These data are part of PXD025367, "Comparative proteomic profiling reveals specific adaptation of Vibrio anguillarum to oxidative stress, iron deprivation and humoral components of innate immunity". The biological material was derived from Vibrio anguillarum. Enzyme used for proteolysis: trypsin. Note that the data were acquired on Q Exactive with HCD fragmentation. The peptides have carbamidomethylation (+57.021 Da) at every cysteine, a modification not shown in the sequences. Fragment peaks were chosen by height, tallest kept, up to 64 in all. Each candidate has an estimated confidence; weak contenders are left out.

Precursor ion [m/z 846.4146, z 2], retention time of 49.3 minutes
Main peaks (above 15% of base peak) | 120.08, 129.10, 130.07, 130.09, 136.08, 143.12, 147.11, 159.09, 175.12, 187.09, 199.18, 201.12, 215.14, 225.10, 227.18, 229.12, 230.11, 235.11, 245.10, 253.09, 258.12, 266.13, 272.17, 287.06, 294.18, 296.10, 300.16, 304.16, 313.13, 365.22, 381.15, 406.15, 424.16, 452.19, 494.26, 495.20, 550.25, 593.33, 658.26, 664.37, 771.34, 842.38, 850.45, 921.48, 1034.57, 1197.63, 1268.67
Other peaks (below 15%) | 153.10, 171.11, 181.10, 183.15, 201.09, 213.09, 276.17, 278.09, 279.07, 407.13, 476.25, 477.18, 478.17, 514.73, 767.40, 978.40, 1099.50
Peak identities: y1 +K (147.11); y2 +F (294.18); y3 +A (365.22); y4 +E (494.26); y5 +V (593.33); y6 +A (664.37); y7 +W (850.45); y8 +A (921.48); y9 +L (1034.57); y10 +Y (1197.63); y11 +A (1268.67); y13(2+) +HQ (767.40); b2 +[Carbamyl]-DH (296.10); b3 +Q (424.16); b4 +A (495.20); b5 +Y (658.26); b6 +L (771.34); b7 +A (842.38); b8(2+) +W (514.73); b9 +A (1099.50); b9(2+) (550.25); y1-H2O (129.10); y1-NH3 (130.09); y2-H2O (276.17); y4-H2O (476.25); b2-H2O (278.09); b3-H2O (406.15); b3-NH3 (407.13); b4-H2O (477.18); b4-NH3 (478.17); int AV-CO (143.12); int AV (171.11); int EA (201.09); int VE-CO (201.12); int VE (229.12); int AY (235.11); int AW (258.12); int HQ (266.13); int AVE (300.16); imm(F) (120.08); imm(Y) (136.08); imm(W) (159.09)
Suggested sequence: [Carbamyl]-DHQAYLAWAVEAFK [likely]
Measured neutral mass: 1690.815 Da